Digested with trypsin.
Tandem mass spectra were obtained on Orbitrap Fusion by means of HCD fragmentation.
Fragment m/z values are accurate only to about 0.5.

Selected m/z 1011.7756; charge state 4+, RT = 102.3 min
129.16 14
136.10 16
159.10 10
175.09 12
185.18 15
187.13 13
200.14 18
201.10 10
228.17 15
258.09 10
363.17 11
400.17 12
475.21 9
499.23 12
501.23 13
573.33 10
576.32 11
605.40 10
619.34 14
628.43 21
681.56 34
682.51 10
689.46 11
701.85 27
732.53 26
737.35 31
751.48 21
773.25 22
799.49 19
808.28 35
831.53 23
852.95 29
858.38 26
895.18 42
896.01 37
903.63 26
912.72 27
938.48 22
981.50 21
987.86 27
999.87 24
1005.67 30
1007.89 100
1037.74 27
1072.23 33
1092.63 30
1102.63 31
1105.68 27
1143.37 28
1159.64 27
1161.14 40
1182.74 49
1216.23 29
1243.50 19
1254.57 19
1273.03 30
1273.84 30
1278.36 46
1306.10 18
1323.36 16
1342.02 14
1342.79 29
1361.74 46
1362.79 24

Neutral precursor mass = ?
The value is 4043.073 Da, the product of (m/z − 1.00728) and 4.

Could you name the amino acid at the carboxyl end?
Arginine, symbol R.

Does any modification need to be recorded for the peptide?
None.

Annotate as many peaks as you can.
* 175.09 = y1+
* 619.34 = y5+
* 732.53 = y6+
* 831.53 = y7+
* 1361.74 = y12+
* 681.56 = y12++
* 1102.63 = y19++
* 773.25 = y20+++
* 1182.74 = y31+++
* 228.17 = b2+
* 400.17 = b4+
* 499.23 = b5+
* 1273.84 = b12+
* 701.85 = b13++
* 751.48 = b14++
* 808.28 = b15++
* 1161.14 = b21++
* 1278.36 = b23++
* 1342.02 = b24++
* 895.18 = b24+++
* 1005.67 = b27+++
* 200.14 = a2+
* 1072.23 = b29+++ or y28-H2O+++
* 1362.79 = y12+ isotope

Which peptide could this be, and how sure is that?
NLGDVGEKETETEVLLLEHDVPHQPFSQAVLSFLPR
Posterior probability: 99%
Other candidates: none in contention

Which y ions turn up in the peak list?
y1, y5, y6, y7, y12, y19, y20 and y31.

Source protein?
Exosome complex exonuclease RRP44 (Dis3, Q9CSH3), residues 419 to 454.

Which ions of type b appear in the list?
b2, b4, b5, b12, b13, b14, b15, b21, b23, b24 and b27.

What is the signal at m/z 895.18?
Identity of m/z 895.18: b24+++ - the first 24 residues (NLGDVGEKETETEVLLLEHDVPHQ), charge 3+.